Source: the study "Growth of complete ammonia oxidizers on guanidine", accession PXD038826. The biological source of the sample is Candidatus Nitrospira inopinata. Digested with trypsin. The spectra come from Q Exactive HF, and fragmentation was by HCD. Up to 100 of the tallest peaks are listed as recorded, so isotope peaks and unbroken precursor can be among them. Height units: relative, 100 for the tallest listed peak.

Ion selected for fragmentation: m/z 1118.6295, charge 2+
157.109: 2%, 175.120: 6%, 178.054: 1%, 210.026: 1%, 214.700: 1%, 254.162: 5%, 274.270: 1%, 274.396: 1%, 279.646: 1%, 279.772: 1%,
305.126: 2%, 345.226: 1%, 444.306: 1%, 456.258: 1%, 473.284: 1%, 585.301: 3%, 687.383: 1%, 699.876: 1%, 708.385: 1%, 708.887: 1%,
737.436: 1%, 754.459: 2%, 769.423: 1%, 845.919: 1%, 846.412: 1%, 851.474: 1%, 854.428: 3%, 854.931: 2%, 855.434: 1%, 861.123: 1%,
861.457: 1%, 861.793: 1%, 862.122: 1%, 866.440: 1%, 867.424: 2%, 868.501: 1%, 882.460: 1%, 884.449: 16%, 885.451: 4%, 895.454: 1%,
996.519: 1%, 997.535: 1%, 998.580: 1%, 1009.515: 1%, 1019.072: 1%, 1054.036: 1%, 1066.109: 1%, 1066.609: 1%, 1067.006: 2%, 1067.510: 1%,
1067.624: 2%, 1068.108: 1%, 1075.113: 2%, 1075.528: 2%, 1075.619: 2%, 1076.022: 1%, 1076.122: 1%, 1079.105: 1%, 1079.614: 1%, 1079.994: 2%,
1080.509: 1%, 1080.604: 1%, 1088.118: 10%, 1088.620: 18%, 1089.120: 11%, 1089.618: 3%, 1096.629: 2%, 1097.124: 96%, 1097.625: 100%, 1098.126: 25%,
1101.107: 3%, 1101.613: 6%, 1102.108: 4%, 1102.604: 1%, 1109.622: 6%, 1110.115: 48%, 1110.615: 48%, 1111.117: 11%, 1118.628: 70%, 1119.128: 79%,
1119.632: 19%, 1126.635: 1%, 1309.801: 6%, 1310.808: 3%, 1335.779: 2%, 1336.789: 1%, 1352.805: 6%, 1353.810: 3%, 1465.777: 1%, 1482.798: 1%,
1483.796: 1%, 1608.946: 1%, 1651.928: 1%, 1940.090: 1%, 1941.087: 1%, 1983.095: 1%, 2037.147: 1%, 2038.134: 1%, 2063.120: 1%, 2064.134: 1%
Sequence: RPTTELADLISK(carb)NPALQGLR
Estimated probability: 40%
Other possibilities: none of these, 60%
Labelled peaks:
* 157.109 = y(1)-18
* 175.120 = y(1)
* 254.162 = b(2)
* 345.226 = y(3)
* 456.258 = b(4)
* 473.284 = y(4)
* 585.301 = b(5)
* 737.436 = y(7)-17
* 754.459 = y(7)
* 769.423 = b(7)
* 851.474 = y(8)-17
* 866.440 = b(8)-18
* 867.424 = b(8)-17
* 868.501 = y(8)
* 884.449 = b(8)
* 885.451 = b(8) M+1
* 997.535 = b(9)
* 1109.622 = precursor-18^2+
* 1110.115 = precursor-17^2+
* 1110.615 = precursor-17^2+ M+1
* 1111.117 = precursor-17^2+ M+2
* 1118.628 = precursor^2+
* 1119.128 = precursor^2+ M+1
* 1119.632 = precursor^2+ M+2
* 1126.635 = y(10)
* 1335.779 = y(12)-17
* 1336.789 = y(12)-17 M+1
* 1352.805 = y(12)
* 1353.810 = y(12) M+1
* 1465.777 = b(13)-17
* 1482.798 = b(13)
* 1483.796 = b(13) M+1
* 1983.095 = y(18)
* 2063.120 = y(19)-17
* 2064.134 = y(19)-17 M+1